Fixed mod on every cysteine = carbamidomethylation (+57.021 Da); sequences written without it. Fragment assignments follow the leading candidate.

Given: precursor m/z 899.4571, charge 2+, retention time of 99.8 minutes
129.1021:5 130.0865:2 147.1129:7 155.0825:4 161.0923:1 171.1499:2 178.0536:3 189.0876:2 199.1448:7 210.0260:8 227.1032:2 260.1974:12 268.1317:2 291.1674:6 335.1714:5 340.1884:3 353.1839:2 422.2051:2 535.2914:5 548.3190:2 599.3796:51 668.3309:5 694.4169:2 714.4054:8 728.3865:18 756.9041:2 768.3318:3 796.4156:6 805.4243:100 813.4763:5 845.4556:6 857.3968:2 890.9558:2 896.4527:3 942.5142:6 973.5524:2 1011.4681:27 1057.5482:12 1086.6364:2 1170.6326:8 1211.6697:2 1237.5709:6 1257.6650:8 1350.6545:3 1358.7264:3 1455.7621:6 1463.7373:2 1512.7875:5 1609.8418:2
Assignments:
147.11,y1 +K
260.20,y2 +L
599.38,y5 +PEI
714.41,y6 +D
813.48,y7 +V
942.51,y8 +E
1057.55,y9 +D
1170.63,y10 +L
1257.67,y11 +S
1455.76,y13 +PT
728.39,y13(2+)
1512.79,y14 +G
756.90,y14(2+)
1609.84,y15 +P
805.42,y15(2+)
189.09,b2 +ST
129.10,y1-18
130.09,y1-17
796.42,y15-18(2+)
268.13,b3-18
422.21,b5-18
161.09,a2
890.96,prec-17(2+)
155.08,int PG
227.10,int PE
340.19,int PEI
353.18,int TPGP
Sequence: STPGPTSLDEVDPEILK, probability 0.99
Modifications: none
Elemental formula: C78H128N18O30
Theoretical neutral mass: 1796.9044 Da
Error: -2.6 ppm
Matched intensity: 73%
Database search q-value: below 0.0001
Measured neutral mass: 1796.900 Da
Order taken from the database: S1-T2, P5-T6, P13-I15
Probable second peptide in the scan: VVLEGTILKPNMVLSGK, 2+, precursor 899.53. Ions: b2 199.14, y3 291.17, y8 845.46, y9 973.55, y10 1086.64

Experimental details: Digestion of the proteins employed trypsin. Data acquired on Q Exactive.